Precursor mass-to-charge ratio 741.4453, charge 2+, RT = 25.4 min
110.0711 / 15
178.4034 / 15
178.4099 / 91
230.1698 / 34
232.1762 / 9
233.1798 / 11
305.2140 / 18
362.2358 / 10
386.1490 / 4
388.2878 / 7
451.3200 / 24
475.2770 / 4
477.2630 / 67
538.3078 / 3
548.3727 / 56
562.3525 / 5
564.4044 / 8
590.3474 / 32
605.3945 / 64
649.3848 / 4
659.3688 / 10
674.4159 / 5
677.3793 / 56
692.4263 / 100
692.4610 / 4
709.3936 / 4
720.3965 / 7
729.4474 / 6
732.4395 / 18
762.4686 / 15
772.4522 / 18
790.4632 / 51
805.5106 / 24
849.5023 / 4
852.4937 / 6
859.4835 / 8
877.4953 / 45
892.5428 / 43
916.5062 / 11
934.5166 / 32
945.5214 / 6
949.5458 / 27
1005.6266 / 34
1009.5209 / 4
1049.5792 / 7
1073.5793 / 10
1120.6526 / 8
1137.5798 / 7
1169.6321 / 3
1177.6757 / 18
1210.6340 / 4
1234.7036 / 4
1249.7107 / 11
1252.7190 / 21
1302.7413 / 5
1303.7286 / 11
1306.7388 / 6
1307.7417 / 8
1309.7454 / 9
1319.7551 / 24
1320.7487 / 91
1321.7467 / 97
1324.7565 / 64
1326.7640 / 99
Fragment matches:
* 451.3200 = y1
* 548.3727 = y2
* 605.3945 = y3
* 692.4263 = y4
* 805.5106 = y5
* 892.5428 = y6
* 1005.6266 = y7
* 1120.6526 = y8
* 362.2358 = b1
* 477.2630 = b2
* 590.3474 = b3
* 677.3793 = b4
* 790.4632 = b5
* 877.4953 = b6
* 934.5166 = b7
* 674.4159 = y4-H2O
* 659.3688 = b4-H2O
* 772.4522 = b5-H2O
* 859.4835 = b6-H2O
* 916.5062 = b7-H2O
* 562.3525 = a3
* 649.3848 = a4
* 762.4686 = a5
* 849.5023 = a6
* 732.4395 = prec-H2O^2
* 305.2140 = intact tag
Candidate: [+304.2071]-GDISISGPK[+304.2071]
Confidence: confident, 99%
Also possible: nothing close
Mods: a TMTpro tag on the N-terminus and a TMTpro tag on K9
Calculated monoisotopic mass: 1480.8746 Da
Error: +0.9 ppm
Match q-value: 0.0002
Protein's organism: Homo sapiens
Order not fixed by the main ion series: none

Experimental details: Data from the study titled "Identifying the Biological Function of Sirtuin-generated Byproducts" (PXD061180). Taxon: Homo sapiens. Sample details: strain: HCT116; material: cell lysate; extract: soluble fraction after 48-58 °C heat gradient; multiplexed treatments: water control, O-acetyl-ADP-ribose, ADP-ribose, nicotinamide, NAD, AMP (1 mM each). The protein sample was treated with trypsin for digestion. Mass spectrometer: Orbitrap Fusion Lumos. Fragmentation method: HCD.